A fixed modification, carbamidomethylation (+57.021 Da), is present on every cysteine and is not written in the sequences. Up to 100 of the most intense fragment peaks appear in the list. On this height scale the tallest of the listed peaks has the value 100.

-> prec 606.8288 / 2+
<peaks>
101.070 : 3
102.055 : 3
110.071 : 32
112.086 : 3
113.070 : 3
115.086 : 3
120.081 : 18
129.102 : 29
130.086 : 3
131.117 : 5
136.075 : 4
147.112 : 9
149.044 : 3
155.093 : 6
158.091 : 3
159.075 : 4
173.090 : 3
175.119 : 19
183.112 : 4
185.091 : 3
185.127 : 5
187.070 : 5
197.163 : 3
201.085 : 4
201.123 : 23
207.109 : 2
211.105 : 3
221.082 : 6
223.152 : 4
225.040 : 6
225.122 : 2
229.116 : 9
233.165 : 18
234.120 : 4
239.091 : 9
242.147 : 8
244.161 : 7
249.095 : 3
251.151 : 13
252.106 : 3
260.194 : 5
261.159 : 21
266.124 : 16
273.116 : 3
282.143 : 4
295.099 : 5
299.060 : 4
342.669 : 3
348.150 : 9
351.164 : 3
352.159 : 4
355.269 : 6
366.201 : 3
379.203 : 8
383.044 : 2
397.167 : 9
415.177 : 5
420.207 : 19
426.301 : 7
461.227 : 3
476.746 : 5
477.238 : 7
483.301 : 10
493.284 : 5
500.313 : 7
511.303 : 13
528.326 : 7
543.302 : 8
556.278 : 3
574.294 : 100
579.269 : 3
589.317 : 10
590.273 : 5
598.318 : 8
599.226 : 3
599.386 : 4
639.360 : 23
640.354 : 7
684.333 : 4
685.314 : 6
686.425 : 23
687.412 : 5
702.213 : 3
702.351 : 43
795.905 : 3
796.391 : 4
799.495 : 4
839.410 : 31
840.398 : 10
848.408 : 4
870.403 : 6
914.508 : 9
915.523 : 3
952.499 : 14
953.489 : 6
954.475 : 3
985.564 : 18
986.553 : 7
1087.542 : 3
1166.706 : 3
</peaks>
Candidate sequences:
1. FLLHQPSGGTR, probability 99%
Mods: none
Theoretical neutral mass: 1211.6411 Da
Matched intensity: 50%
Cleavages seen: 6 of 10
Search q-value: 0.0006
Precursor neutral mass: 1211.643 Da
Stretches of unproven order: F1-L2, S7-T10
Peaks accounted for:
175.119  y_1
477.238  y_5
574.294  y_6
702.351  y_7
839.410  y_8
420.207  y_8²⁺
952.499  y_9
476.746  y_9²⁺
261.159  b_2
511.303  b_4
639.360  b_5
158.091  y_1-NH3
556.278  y_6-H2O
684.333  y_7-H2O
685.314  y_7-NH3
342.669  y_7-H2O²⁺
493.284  b_4-H2O
233.165  a_2
598.318  precursor-NH3²⁺
159.075  int(GT)
185.091  int(PS)
251.151  int(LH)
266.124  int(HQ)
101.070  imm Q
110.071  imm H
112.086  imm R-NH3
120.081  imm F

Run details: For digestion, trypsin was used. MS/MS on Orbitrap Exploris 480, fragmentation by HCD.